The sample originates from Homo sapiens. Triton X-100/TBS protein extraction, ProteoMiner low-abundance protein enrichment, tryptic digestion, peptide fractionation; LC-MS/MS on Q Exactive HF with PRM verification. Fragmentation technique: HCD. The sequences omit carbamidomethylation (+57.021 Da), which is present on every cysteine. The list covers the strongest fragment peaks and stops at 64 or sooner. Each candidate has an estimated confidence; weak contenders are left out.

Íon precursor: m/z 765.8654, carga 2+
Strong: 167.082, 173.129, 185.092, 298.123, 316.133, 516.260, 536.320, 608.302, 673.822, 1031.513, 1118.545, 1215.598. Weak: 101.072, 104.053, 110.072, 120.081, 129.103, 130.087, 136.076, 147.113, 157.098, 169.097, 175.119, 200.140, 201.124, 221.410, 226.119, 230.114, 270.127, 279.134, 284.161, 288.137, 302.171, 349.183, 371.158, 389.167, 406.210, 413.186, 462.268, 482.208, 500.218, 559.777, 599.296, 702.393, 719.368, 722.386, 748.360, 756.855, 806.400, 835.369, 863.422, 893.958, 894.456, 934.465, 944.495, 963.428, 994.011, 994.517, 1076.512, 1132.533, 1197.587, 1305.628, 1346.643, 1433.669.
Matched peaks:
101.072: imm(Q)
104.053: imm(M)
157.098: a2
167.082: b2-H2O
169.097: PA internal
173.129: LS-CO internal
175.119: y1
185.092: b2
201.124: LS internal
226.119: PAG internal
288.137: a3
298.123: b3-H2O
316.133: b3
349.183: y3
413.186: b4
462.268: y4
482.208: b5-H2O
500.218: b5
516.260: y10^2+
559.777: y11^2+
599.296: y12-H2O^2+
608.302: y12^2+
673.822: y13^2+
719.368: y6
756.855: precursor-H2O^2+
806.400: y7
863.422: y8
934.465: y9
1031.513: y10
1118.545: y11
1197.587: y12-H2O
1215.598: y12
1346.643: y13
1433.669: y14
Possible sequences:
#1 PSMPSPAGSQELSSR [99%]
PTMs: none; Theoretical neutral mass: 1529.7144 Da; Matched intensity: 76%; Bond coverage: 12 of 14; Taxon: Homo sapiens; Observed mass: 1529.716 Da; Order taken from the database: Q10-E11